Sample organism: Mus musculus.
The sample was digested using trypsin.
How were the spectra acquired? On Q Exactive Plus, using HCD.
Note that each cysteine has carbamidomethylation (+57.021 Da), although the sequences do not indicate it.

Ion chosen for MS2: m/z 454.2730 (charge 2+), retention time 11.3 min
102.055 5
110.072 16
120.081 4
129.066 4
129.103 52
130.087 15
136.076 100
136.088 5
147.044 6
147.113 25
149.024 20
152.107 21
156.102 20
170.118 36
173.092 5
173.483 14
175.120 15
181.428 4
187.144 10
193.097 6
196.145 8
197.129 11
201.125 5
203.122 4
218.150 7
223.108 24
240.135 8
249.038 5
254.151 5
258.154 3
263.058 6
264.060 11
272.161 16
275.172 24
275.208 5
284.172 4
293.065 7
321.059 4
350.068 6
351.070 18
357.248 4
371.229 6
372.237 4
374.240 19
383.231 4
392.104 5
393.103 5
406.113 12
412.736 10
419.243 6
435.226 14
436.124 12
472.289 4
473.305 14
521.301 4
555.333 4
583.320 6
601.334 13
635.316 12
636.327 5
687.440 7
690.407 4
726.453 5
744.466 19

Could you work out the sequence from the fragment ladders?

The neutral mass calculated from the precursor m/z 454.2730 and charge 2+ is 906.531 Da.

Take water plus a proton (19.018) as the start and read the y series from the C-terminus:
y1 147.113: +128.095 = K
y2 218.150: +71.037 = A
y3 275.172: +57.022 = G
y4 374.240: +99.068 = V
y5 473.305: +99.065 = V
y(n) 687.440: +214.135 = tentatively L/I + T, order unknown
y(n) 744.466: +57.026 = G
Intact peptide (MH+) less the final y ion: 163.07 = Y

The steps fix YG[214.135 Da]VVGAK, where a mass stands for residues that they leave open.

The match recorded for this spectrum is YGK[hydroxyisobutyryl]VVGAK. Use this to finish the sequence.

Gap 214.135 -> K[hydroxyisobutyryl] (214.132)
Peptide mass: 906.517 Da (calculated).

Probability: 90%
Fragment ions: Y immonium at 136.076, y1-H2O+ at 129.103, y1+ at 147.113, y3+ at 275.172, y4+ at 374.240, y7+ at 744.466, y1-NH3+ at 130.087, b3+ at 435.226, y5+ at 473.305, y6+ at 687.440, y2+ at 218.150, a2+ at 193.097, int(GK[hydroxyisobutyryl]V) at 371.229, y2-NH3+ at 201.125